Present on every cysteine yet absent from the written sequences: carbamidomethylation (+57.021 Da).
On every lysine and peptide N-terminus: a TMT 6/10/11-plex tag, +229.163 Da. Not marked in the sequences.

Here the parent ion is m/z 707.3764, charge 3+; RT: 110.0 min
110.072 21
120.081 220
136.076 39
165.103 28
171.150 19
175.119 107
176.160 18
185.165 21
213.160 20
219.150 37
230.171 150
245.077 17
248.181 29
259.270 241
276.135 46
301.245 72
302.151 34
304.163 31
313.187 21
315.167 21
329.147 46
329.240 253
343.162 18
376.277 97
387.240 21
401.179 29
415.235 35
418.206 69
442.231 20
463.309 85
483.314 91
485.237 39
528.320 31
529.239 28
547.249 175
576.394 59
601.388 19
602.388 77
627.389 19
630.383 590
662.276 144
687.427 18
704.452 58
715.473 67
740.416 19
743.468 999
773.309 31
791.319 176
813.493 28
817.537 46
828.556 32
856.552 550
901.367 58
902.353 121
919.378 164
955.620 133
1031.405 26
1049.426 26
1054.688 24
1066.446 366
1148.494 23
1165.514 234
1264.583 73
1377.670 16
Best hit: VPGFLLVVFQEDENER [99%]
Modifications: only the fixed ones; Molecular formula: C94[13C]4H151N22[15N]O29; Mass error: -3.7 ppm; Intensity explained: 83%; Cleavages seen: 14 of 15; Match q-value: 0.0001; Protein's organism: Bacillus subtilis; Measured neutral mass: 2119.107 Da
Assignments: 743.468 b5+; 630.383 b4+; 856.552 b6+; 1066.446 y8+; 329.240 b1+; 1165.514 y9+; 120.081 immonium F; 791.319 y6+; 547.249 y4+; 919.378 y7+; 230.171 intact tag; 662.276 y5+; 955.620 b7+; 902.353 y7-NH3+; 175.119 y1+; 483.314 b3+; 602.388 a4+; 1264.583 y10+; 301.245 a1+; 418.206 y3+; 715.473 a5+; 901.367 y7-H2O+; 276.135 internal-FQ; 415.235 internal-PGFL; 302.151 internal-PGF; 828.556 a6+; 773.309 y6-H2O+; 528.320 internal-PGFLL; 304.163 y2+; 401.179 y3-NH3+; 529.239 y4-H2O+; 1049.426 y8-NH3+; 1054.688 b8+; 1148.494 y9-NH3+; 185.165 internal-LV-CO; 213.160 internal-LV; 627.389 internal-PGFLLV; 245.077 internal-ED; 1377.670 y11+

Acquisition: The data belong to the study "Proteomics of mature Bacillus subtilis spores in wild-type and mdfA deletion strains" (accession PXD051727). The specimen is from Bacillus subtilis PY79. Protease for the digest: trypsin. Instrument | Orbitrap Fusion.